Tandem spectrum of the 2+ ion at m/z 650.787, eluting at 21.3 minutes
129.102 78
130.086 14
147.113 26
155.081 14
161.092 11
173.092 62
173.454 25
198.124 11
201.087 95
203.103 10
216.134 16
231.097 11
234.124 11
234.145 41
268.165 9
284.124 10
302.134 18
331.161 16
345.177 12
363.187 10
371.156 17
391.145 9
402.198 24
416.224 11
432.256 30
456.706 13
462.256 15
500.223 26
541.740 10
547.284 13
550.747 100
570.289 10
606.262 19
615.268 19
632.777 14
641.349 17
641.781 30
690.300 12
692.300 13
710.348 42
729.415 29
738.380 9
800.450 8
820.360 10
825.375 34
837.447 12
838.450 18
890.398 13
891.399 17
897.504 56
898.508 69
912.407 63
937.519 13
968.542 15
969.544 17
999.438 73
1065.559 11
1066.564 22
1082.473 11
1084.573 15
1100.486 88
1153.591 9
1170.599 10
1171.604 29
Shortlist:
1. AETSSDYDREK - confident, 99%
Mods: none
Chemical formula: C52H81N15O24
Bonds covered: 9 of 10
Peptide ends: one end was not made by the enzyme
Residues the ladder does not order: R9-E10
Annotation:
m/z 129.102: y1-H2O
m/z 130.086: y1-NH3
m/z 147.113: y1
m/z 173.092: a2
m/z 201.087: b2
m/z 203.103: int. ET-CO
m/z 231.097: int. ET
m/z 284.124: b3-H2O
m/z 302.134: b3
m/z 371.156: b4-H2O
m/z 391.145: int. TSSD
m/z 432.256: y3
m/z 456.706: y7^2+
m/z 500.223: y8^2+
m/z 541.740: y9-H2O^2+
m/z 547.284: y4
m/z 550.747: y9^2+
m/z 606.262: y10-H2O^2+
m/z 615.268: y10^2+
m/z 641.781: precursor-H2O^2+
m/z 710.348: y5
m/z 825.375: y6
m/z 912.407: y7
m/z 999.438: y8
m/z 1082.473: y9-H2O
m/z 1100.486: y9

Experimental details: Species in the dataset: Sulfurospirillum multivorans and Sulfurospirillum cavolei NBRC 109482. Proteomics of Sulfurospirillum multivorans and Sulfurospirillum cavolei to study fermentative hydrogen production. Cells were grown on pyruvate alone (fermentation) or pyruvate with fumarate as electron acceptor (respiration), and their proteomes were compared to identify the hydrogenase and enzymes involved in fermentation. The sample: material: cells; extract: crude extract, short SDS gel cleanup. The protein sample was treated with trypsin for digestion. MS/MS on Orbitrap Fusion, fragmentation by HCD.